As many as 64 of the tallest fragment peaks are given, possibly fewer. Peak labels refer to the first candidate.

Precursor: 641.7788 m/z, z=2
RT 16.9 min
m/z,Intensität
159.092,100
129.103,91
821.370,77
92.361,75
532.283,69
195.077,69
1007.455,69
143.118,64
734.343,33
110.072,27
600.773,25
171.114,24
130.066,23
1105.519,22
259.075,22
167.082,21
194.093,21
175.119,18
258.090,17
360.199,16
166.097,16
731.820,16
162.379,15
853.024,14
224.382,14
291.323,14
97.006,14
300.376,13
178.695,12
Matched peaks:
m/z 175.12: y_1
m/z 360.20: y_3
m/z 532.28: y_5
m/z 734.34: y_7
m/z 821.37: y_8
m/z 1007.46: y_9
m/z 258.09: b_2-H2O
m/z 259.08: b_2-NH3
m/z 159.09: imm(W)
Sequence: QM(ox)WSSDTAGQR (99%)
Modifications: oxidation on M2
Formula: C51H79N17O20S
Monoisotopic mass: 1281.5408 Da
Precursor error: +1.8 ppm
Intensity explained: 42%
Protein match: Mannose-specific lectin (LOC106597230, A0A1S3QW80)
Protein's organism: Salmo salar
Observed mass: 1281.543 Da
Order not shown by the fragments: Q1-M2, S5-D6, T7-A8, G9-Q10

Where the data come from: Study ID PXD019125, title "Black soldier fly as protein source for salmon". Source species: Salmo salar. Experimental condition: material: skin mucus; time: 7 weeks of feeding. The digest was prepared with trypsin. Note that the data were acquired on Q Exactive with HCD fragmentation.